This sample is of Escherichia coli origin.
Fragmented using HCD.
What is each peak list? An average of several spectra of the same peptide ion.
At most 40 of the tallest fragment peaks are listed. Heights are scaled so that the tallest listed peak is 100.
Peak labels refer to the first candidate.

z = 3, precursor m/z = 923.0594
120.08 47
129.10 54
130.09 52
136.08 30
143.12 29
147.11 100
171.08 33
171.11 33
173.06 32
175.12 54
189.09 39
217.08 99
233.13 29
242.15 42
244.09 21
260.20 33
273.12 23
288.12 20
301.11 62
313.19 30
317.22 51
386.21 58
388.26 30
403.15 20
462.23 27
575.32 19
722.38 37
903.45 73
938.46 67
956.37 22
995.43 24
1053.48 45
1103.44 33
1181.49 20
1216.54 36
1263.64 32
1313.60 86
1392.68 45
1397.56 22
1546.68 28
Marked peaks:
y1: 175.12
y4: 462.23
y5: 575.32
y6: 722.38
y8: 938.46
y9: 1053.48
b2: 217.08
b3: 288.12
b4: 403.15
a2: 189.09
imm F: 120.08
Top candidate: TDADAADLITSDC(cam)DP(ox)HDSEFITGER - tentative; else TDADAADLITSDC(cam)DPH(ox)DSEFITGER - doubtful